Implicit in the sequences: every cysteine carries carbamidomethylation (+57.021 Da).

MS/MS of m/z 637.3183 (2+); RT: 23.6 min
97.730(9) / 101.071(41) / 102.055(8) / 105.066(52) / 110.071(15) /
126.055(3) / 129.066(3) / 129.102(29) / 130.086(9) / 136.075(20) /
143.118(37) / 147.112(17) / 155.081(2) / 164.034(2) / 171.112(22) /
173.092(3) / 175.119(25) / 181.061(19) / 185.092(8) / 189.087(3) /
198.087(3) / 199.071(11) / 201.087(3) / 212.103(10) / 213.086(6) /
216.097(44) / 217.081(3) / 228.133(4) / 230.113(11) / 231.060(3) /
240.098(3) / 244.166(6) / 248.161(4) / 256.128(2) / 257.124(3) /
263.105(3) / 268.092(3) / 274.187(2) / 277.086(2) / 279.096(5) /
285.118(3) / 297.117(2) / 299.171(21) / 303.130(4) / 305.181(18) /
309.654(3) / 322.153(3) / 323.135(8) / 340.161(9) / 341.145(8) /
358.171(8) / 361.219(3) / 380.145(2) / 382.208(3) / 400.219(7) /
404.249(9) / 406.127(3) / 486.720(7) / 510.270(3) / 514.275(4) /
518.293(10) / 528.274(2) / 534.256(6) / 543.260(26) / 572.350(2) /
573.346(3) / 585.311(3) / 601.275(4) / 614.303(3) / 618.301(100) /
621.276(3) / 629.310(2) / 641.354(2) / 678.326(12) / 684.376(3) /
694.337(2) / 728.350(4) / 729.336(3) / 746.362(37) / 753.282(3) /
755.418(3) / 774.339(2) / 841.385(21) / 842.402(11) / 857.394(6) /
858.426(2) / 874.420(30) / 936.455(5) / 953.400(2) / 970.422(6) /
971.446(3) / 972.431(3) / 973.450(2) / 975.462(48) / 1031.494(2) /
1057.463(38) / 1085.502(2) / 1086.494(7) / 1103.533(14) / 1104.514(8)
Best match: AVQTQQPCSVR
Certainty: firm
Modifications: only the fixed ones; Molecular formula: C51H88N18O18S; Error: -1.9 ppm; Intensity explained: 45%; Bonds covered: 8 of 10; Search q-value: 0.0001; Protein: Serine/threonine-protein kinase WNK2 (Wnk2, Q3UH66); Precursor neutral mass: 1272.622 Da; Stretches of unproven order: A1-V2, P7-C8
Fragment assignments: 101.071 [imm(Q)] | 143.118 [a2] | 171.112 [b2] | 175.119 [y1] | 274.187 [y2] | 299.171 [b3] | 309.654 [y5²⁺] | 340.161 [int QTQ-H2O] | 358.171 [int QTQ] | 361.219 [y3] | 382.208 [b4-H2O] | 400.219 [b4] | 510.270 [b5-H2O] | 528.274 [b5] | 543.260 [y9-H2O²⁺] | 601.275 [y5-NH3] | 618.301 [y5] | 728.350 [y6-H2O] | 729.336 [y6-NH3] | 746.362 [y6] | 857.394 [y7-NH3] | 874.420 [y7] | 975.462 [y8] | 1086.494 [y9-NH3] | 1103.533 [y9]

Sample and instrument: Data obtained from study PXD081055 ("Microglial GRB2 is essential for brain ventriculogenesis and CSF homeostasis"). The sample is from Mus musculus. The sample: material: whole brain; genotype: microglia-specific Grb2 knockout (Cx3cr1-Cre Grb2 fl/fl); health: hydrocephalus. Digestion: trypsin. These are HCD spectra acquired on Q Exactive Plus.